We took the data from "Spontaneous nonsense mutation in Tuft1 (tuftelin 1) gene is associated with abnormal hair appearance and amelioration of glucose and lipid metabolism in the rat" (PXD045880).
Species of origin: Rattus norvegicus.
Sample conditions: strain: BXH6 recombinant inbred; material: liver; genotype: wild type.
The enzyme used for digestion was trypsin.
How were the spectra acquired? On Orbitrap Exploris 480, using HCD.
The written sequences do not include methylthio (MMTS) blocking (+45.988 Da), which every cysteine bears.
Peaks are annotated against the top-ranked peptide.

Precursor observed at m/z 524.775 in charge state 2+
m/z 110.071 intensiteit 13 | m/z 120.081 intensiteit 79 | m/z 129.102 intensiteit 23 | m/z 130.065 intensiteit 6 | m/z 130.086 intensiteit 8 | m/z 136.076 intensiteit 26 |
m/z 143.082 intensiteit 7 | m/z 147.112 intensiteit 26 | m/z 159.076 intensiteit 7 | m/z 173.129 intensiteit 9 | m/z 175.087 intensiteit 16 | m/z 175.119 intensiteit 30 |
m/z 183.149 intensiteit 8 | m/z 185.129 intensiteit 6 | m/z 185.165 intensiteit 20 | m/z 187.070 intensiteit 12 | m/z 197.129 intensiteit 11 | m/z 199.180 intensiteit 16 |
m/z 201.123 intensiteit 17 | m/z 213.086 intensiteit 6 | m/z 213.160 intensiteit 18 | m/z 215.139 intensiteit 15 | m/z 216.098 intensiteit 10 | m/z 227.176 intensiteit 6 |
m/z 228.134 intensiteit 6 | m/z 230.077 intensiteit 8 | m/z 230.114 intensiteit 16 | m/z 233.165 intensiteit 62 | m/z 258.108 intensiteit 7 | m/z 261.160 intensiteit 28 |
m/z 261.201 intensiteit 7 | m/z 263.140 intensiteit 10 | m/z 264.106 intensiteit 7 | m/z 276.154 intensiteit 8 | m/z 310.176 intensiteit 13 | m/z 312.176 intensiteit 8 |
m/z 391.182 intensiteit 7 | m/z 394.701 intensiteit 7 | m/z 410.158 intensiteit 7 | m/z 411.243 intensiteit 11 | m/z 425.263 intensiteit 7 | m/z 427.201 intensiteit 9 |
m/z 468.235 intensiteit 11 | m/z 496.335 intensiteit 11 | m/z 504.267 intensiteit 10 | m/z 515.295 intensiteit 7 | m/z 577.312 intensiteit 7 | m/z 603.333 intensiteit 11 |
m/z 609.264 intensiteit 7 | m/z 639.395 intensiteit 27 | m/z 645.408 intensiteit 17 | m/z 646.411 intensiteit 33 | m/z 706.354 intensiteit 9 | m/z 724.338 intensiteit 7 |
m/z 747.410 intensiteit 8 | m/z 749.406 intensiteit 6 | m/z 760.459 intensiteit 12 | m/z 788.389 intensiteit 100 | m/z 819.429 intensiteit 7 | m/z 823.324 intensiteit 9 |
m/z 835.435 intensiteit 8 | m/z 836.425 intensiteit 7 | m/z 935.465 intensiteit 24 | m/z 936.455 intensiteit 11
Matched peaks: 175.119 -> y_1 | 312.176 -> y_2 | 425.263 -> y_3 | 639.395 -> y_5 | 788.389 -> y_6 | 394.701 -> y_6++ | 935.465 -> y_7 | 468.235 -> y_7++ | 261.160 -> b_2 | 410.158 -> b_3 | 233.165 -> a_2 | 197.129 -> LT-H2O internal | 215.139 -> LT internal | 110.071 -> imm H | 120.081 -> imm F
Peptide candidates:
1. LFCLTLHR (0.95)
Molecular formula: C47H77N13O10S2; Intensity explained: 44%; Protein: Stalled ribosome sensor GCN1 (Gcn1, F1LRI5); Taxon: Rattus norvegicus; Precursor neutral mass: 1047.535 Da; Order taken from the database: L4-T5